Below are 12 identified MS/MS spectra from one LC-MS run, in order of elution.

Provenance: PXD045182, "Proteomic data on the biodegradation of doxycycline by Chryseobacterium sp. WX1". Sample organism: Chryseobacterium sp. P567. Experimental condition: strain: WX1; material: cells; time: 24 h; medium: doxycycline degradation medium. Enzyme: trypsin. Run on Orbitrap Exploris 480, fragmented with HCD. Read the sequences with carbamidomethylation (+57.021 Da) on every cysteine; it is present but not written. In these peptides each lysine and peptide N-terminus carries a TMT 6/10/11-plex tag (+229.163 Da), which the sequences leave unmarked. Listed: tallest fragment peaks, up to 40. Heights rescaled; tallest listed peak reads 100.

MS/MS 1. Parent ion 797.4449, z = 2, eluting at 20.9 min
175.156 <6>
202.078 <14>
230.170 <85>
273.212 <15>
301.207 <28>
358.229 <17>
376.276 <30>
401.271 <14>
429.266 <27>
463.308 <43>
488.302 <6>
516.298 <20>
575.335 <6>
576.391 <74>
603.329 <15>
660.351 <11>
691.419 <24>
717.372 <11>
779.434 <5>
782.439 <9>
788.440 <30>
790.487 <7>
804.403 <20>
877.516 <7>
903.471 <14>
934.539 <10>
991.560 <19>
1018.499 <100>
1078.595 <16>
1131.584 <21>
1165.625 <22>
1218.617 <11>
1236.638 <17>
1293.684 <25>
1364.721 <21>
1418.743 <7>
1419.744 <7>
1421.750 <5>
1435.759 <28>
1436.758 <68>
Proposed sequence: AGASSGGSVDISK
Est. probability: 99%
Other candidates: -
Formula: C61[13C]8H118N16[15N]2O24; Calculated monoisotopic mass: 1592.8775 Da; Matched intensity: 79%; Precursor neutral mass: 1592.875 Da
Fragment annotation: 230.170 = intact tag, 273.212 = a1, 301.207 = b1, 358.229 = b2, 376.276 = y1, 401.271 = a3, 429.266 = b3, 463.308 = y2, 488.302 = a4, 516.298 = b4, 575.335 = a5, 576.391 = y3, 603.329 = b5, 660.351 = b6, 691.419 = y4, 717.372 = b7, 788.440 = prec-H2O^2+, 790.487 = y5, 804.403 = b8, 877.516 = y6, 903.471 = b9, 934.539 = y7, 991.560 = y8, 1018.499 = b10, 1078.595 = y9, 1131.584 = b11, 1165.625 = y10, 1218.617 = b12, 1293.684 = y12

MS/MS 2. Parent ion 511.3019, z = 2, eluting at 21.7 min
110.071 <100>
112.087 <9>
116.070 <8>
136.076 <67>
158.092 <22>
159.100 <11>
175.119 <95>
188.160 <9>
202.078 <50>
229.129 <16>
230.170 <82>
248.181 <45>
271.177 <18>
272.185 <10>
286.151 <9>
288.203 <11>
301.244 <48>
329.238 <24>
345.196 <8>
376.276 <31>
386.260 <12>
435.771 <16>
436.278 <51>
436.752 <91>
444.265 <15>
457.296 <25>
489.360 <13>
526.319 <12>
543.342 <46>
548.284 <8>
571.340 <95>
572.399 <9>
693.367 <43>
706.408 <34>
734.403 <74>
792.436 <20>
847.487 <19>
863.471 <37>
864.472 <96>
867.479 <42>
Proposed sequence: VGANYLR
Est. probability: 99%
Other candidates: -
Formula: C43[13C]4H77N12[15N]O12; Calculated monoisotopic mass: 1020.5919 Da; Matched intensity: 51%; Precursor neutral mass: 1020.589 Da
Fragment annotation: 112.087 = immonium R-NH3, 136.076 = immonium Y, 158.092 = y1-NH3, 175.119 = y1, 230.170 = intact tag, 271.177 = y2-NH3, 288.203 = y2, 301.244 = a1, 329.238 = b1, 386.260 = b2, 457.296 = b3, 543.342 = a4, 548.284 = y4-NH3, 571.340 = b4, 693.367 = y6, 706.408 = a5, 734.403 = b5, 847.487 = b6

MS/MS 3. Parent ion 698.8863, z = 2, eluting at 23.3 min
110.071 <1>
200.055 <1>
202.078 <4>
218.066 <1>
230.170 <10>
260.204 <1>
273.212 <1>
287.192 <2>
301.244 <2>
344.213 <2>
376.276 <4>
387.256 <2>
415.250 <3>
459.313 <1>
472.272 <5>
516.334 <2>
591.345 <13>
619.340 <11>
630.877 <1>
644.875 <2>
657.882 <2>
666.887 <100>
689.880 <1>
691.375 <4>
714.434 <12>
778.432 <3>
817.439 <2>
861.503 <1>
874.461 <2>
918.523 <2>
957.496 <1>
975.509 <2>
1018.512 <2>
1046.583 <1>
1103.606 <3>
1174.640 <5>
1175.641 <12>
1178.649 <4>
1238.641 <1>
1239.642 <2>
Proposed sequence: GGAGFPTGM[+15.9949]K
Est. probability: 99%
Other candidates: -
Formula: C56[13C]8H103N13[15N]2O17S; Calculated monoisotopic mass: 1395.7586 Da; Matched intensity: 77%; Precursor neutral mass: 1395.758 Da
Fragment annotation: 230.170 = intact tag, 287.192 = b1, 344.213 = b2, 376.276 = y1, 387.256 = a3, 415.250 = b3, 459.313 = y2-CH4SO, 472.272 = b4, 516.334 = y3-CH4SO, 591.345 = a5, 619.340 = b5, 666.887 = prec-CH4SO^2+, 689.880 = prec-H2O^2+, 714.434 = y5-CH4SO, 778.432 = y5, 817.439 = b7, 861.503 = y6-CH4SO, 874.461 = b8, 918.523 = y7-CH4SO, 957.496 = b9-CH4SO, 1046.583 = y9-CH4SO

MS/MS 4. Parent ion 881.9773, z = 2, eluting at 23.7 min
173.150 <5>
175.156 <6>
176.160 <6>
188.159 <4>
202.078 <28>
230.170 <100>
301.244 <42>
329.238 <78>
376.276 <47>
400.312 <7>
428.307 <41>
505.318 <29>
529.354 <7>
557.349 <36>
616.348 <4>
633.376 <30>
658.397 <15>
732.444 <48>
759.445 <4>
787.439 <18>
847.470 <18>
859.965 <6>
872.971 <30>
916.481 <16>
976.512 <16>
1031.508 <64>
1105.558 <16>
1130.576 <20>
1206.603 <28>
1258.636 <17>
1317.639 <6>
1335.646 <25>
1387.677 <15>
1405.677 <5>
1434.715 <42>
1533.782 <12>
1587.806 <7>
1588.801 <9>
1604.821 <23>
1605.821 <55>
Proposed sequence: VVETEEDVQEK
Est. probability: 99%
Other candidates: -
Formula: C70[13C]8H129N15[15N]2O28; Calculated monoisotopic mass: 1761.9402 Da; Matched intensity: 83%; Precursor neutral mass: 1761.940 Da
Fragment annotation: 230.170 = intact tag, 301.244 = a1, 329.238 = b1, 376.276 = y1, 400.312 = a2, 428.307 = b2, 505.318 = y2, 529.354 = a3, 557.349 = b3, 616.348 = y3-NH3, 633.376 = y3, 658.397 = b4, 732.444 = y4, 759.445 = a5, 787.439 = b5, 847.470 = y5, 872.971 = prec-H2O^2+, 916.481 = b6, 976.512 = y6, 1031.508 = b7, 1105.558 = y7, 1130.576 = b8, 1206.603 = y8, 1258.636 = b9, 1317.639 = y9-H2O, 1335.646 = y9, 1387.677 = b10, 1434.715 = y10

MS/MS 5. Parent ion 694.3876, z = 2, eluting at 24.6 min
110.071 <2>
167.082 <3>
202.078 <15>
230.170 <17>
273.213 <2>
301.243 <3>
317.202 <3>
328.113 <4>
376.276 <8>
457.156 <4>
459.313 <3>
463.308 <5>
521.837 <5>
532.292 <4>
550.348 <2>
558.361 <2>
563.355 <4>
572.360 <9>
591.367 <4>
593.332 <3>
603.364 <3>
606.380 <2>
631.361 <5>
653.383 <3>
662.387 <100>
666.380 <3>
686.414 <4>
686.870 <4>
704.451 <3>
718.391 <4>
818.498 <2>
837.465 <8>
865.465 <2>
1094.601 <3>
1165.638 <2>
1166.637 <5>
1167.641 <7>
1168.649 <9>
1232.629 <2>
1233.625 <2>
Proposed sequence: SSGAVSFM[+15.9949]K
Est. probability: 90%
Other candidates: -
Formula: C55[13C]8H104N12[15N]2O18S; Calculated monoisotopic mass: 1386.7583 Da; Matched intensity: 58%; Precursor neutral mass: 1386.761 Da
Fragment annotation: 230.170 = intact tag, 317.202 = b1, 376.276 = y1, 459.313 = y2-CH4SO, 532.292 = b4, 603.364 = a5, 606.380 = y3-CH4SO, 631.361 = b5, 662.387 = prec-CH4SO^2+, 718.391 = b6, 837.465 = a7, 865.465 = b7

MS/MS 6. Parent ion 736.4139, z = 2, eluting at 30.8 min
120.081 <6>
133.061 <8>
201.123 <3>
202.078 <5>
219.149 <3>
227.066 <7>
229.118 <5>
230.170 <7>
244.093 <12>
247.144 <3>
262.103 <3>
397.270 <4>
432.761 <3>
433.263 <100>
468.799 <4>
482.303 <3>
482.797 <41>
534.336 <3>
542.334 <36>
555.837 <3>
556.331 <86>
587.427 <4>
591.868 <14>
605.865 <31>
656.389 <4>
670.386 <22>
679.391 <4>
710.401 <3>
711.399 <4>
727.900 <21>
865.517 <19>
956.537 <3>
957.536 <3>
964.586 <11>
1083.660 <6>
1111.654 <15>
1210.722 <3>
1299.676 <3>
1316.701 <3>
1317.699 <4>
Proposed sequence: KYDVFVEN
Est. probability: 99%
Other candidates: -
Formula: C63[13C]8H108N12[15N]2O19; Calculated monoisotopic mass: 1470.8124 Da; Matched intensity: 59%; Precursor neutral mass: 1470.813 Da
Fragment annotation: 120.081 = immonium F, 133.061 = y1, 201.123 = int. VE-CO, 219.149 = int. VF-CO, 229.118 = int. VE, 230.170 = intact tag, 244.093 = y2-H2O, 247.144 = int. VF, 262.103 = y2, 482.797 = b4^2+, 556.331 = b5^2+, 587.427 = b1, 605.865 = b6^2+, 670.386 = b7^2+, 727.900 = prec-NH3^2+, 865.517 = b3, 964.586 = b4, 1083.660 = a5, 1111.654 = b5, 1210.722 = b6

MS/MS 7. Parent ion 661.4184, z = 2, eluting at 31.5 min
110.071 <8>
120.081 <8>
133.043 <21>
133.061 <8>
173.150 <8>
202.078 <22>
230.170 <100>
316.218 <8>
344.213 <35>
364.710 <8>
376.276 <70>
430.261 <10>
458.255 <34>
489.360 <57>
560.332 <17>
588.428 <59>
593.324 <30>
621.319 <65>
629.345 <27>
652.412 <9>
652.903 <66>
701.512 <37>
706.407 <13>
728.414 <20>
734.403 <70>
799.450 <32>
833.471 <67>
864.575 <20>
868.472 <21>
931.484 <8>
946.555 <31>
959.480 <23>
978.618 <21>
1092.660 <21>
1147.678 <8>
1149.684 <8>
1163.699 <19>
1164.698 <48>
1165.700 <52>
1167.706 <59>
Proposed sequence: NNYIVLK
Est. probability: 99%
Other candidates: -
Formula: C56[13C]8H106N12[15N]2O15; Calculated monoisotopic mass: 1320.8171 Da; Matched intensity: 64%; Precursor neutral mass: 1320.822 Da
Fragment annotation: 230.170 = intact tag, 316.218 = a1, 344.213 = b1, 376.276 = y1, 430.261 = a2, 458.255 = b2, 489.360 = y2, 588.428 = y3, 593.324 = a3, 621.319 = b3, 652.412 = prec-H2O^2+, 652.903 = prec-NH3^2+, 701.512 = y4, 706.407 = a4, 734.403 = b4, 833.471 = b5, 864.575 = y5, 946.555 = b6, 978.618 = y6

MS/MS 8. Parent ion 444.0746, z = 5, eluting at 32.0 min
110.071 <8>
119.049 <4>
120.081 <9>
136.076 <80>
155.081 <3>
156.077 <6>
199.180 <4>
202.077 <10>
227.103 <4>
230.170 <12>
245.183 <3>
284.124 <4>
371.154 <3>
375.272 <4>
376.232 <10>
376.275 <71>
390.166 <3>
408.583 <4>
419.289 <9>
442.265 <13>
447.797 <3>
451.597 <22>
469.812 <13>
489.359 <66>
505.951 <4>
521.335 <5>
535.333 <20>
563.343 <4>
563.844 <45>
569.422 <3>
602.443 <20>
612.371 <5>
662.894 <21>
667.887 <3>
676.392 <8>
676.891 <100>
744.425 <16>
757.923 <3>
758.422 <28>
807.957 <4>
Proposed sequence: KIHTMGPEYVIIK
Est. probability: 99%
Other candidates: -
Formula: C95[13C]12H177N20[15N]3O24S; Calculated monoisotopic mass: 2215.3371 Da; Matched intensity: 82%; Precursor neutral mass: 2215.337 Da
Fragment annotation: 110.071 = immonium H, 136.076 = immonium Y, 155.081 = int. GP, 227.103 = int. PE, 230.170 = intact tag, 245.183 = y2^2+, 284.124 = int. GPE, 376.232 = b6^3+, 376.275 = y1, 390.166 = int. PEY, 408.583 = b7^3+, 419.289 = b3^2+, 451.597 = b8^3+, 469.812 = b4^2+, 489.359 = y2, 505.951 = b9^3+, 535.333 = b5^2+, 563.844 = b6^2+, 602.443 = y3, 612.371 = b7^2+, 667.887 = b8-H2O^2+, 676.891 = b8^2+, 758.422 = b9^2+, 807.957 = b10^2+

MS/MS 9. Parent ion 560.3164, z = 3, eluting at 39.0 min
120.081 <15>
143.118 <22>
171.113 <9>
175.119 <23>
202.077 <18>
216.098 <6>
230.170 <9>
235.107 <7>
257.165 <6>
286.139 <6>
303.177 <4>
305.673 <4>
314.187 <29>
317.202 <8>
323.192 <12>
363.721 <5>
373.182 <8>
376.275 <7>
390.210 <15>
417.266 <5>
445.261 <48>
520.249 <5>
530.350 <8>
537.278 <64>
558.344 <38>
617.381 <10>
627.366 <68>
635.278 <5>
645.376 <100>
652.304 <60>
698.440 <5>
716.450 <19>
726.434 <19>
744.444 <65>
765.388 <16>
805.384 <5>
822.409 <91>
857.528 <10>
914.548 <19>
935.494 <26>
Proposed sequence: SQLSVLGIDFSQR
Est. probability: 99%
Other candidates: -
Formula: C71[13C]4H124N19[15N]O23; Calculated monoisotopic mass: 1677.9253 Da; Matched intensity: 90%; Precursor neutral mass: 1677.927 Da
Fragment annotation: 120.081 = immonium F, 143.118 = int. LG-CO, 171.113 = int. LG, 175.119 = y1, 216.098 = int. SQ, 230.170 = intact tag, 235.107 = int. FS, 286.139 = int. GID, 303.177 = y2, 317.202 = b1, 373.182 = y3-NH3, 390.210 = y3, 417.266 = a2, 445.261 = b2, 520.249 = y4-NH3, 530.350 = a3, 537.278 = y4, 558.344 = b3, 617.381 = a4, 627.366 = b4-H2O, 635.278 = y5-NH3, 645.376 = b4, 652.304 = y5, 716.450 = a5, 726.434 = b5-H2O, 744.444 = b5, 765.388 = y6, 805.384 = y7-NH3, 822.409 = y7, 857.528 = b6, 914.548 = b7, 935.494 = y8

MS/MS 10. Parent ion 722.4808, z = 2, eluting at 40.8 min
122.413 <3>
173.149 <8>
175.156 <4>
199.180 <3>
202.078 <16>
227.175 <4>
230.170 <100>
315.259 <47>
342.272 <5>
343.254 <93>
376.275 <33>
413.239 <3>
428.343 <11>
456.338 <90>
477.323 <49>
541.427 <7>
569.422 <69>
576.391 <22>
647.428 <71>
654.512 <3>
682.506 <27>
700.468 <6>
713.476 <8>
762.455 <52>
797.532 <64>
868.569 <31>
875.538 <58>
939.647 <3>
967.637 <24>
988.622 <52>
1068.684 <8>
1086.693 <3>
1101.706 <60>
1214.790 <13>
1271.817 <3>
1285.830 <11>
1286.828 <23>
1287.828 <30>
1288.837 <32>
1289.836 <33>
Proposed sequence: IIIIDAVTK
Est. probability: 99%
Other candidates: -
Formula: C62[13C]8H124N12[15N]2O17; Calculated monoisotopic mass: 1442.9478 Da; Matched intensity: 84%; Precursor neutral mass: 1442.947 Da
Fragment annotation: 199.180 = int. II-CO, 227.175 = int. II, 230.170 = intact tag, 315.259 = a1, 343.254 = b1, 376.275 = y1, 413.239 = int. IIDA, 428.343 = a2, 456.338 = b2, 477.323 = y2, 541.427 = a3, 569.422 = b3, 576.391 = y3, 647.428 = y4, 654.512 = a4, 682.506 = b4, 713.476 = prec-H2O^2+, 762.455 = y5, 797.532 = b5, 868.569 = b6, 875.538 = y6, 939.647 = a7, 967.637 = b7, 988.622 = y7, 1068.684 = b8, 1101.706 = y8

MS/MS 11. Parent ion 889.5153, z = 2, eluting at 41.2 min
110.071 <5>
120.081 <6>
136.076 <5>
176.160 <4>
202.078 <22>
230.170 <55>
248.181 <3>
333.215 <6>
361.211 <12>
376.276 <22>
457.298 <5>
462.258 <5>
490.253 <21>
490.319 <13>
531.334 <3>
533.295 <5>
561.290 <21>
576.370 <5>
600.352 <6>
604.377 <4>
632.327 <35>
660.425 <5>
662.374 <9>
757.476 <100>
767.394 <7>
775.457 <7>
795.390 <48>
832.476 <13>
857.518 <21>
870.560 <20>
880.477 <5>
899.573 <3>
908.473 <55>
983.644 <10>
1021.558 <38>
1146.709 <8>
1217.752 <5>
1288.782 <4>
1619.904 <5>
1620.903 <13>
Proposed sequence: MEAAYLLPGLNK
Est. probability: 99%
Other candidates: -
Formula: C76[13C]8H138N16[15N]2O21S; Calculated monoisotopic mass: 1777.0214 Da; Matched intensity: 79%; Precursor neutral mass: 1777.016 Da
Fragment annotation: 136.076 = immonium Y, 230.170 = intact tag, 333.215 = a1, 361.211 = b1, 376.276 = y1, 462.258 = a2, 490.253 = b2, 490.319 = y2, 533.295 = a3, 561.290 = b3, 632.327 = b4, 660.425 = y4, 757.476 = y5, 767.394 = a5, 795.390 = b5, 870.560 = y6, 880.477 = a6, 908.473 = b6, 983.644 = y7, 1021.558 = b7, 1146.709 = y8, 1217.752 = y9, 1288.782 = y10

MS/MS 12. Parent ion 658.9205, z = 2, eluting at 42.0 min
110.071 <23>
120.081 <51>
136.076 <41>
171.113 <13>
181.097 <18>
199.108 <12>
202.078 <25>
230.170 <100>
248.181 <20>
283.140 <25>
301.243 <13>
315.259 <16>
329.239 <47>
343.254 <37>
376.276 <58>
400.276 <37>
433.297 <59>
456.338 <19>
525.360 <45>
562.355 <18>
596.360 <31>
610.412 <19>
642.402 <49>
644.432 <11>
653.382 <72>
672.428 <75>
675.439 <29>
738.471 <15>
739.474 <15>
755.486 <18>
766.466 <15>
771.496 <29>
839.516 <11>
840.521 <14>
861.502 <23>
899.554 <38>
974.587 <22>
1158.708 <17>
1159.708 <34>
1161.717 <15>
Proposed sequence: LIADLWK
Est. probability: 99%
Other candidates: -
Formula: C58[13C]8H107N11[15N]2O14; Calculated monoisotopic mass: 1315.8270 Da; Matched intensity: 32%; Precursor neutral mass: 1315.826 Da
Fragment annotation: 230.170 = intact tag, 315.259 = a1, 343.254 = b1, 376.276 = y1, 456.338 = b2, 562.355 = y2, 642.402 = b4, 675.439 = y3, 755.486 = b5, 861.502 = y5, 974.587 = y6